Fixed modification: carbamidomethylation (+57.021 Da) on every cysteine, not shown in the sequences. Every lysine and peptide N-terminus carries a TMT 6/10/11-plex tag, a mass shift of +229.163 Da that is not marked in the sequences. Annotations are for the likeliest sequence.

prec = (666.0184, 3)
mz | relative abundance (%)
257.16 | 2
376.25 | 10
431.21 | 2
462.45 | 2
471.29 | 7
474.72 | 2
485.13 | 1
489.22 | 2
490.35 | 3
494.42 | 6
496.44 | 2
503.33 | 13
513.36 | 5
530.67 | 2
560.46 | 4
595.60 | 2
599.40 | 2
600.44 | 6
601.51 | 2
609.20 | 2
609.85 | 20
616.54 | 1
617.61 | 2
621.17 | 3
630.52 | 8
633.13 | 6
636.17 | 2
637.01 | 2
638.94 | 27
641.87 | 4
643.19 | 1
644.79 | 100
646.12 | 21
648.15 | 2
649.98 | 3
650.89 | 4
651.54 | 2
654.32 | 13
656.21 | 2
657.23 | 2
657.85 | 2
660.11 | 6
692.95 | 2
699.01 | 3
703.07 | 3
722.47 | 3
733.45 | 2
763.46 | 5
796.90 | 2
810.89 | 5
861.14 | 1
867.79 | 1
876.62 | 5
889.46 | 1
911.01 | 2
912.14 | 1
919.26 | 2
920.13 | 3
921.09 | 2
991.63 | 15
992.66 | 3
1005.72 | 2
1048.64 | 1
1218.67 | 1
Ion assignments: 257.16 (y2++); 376.25 (y1); 474.72 (y6++); 490.35 (b2); 494.42 (y7-H2O++); 503.33 (y7++); 513.36 (y2); 600.44 (y3); 601.51 (y3 13C); 699.01 (b10++); 763.46 (b4); 876.62 (b5); 991.63 (b6); 992.66 (b6 13C); 1048.64 (b7)
Suggested sequence: FLCLLDGSNM[+15.9949]SHK
Match confidence: near certain
Other contenders: none in contention
Calculated monoisotopic mass: 1995.0323 Da; Intensity explained: 21%; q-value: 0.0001; Measured neutral mass: 1995.033 Da

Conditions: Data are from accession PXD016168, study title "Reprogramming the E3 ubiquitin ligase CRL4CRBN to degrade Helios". Taxon: Homo sapiens. The proteins were cleaved with trypsin. Spectra from Orbitrap Fusion Lumos, fragmentation method CID. Fragment m/z values are accurate only to about 0.5.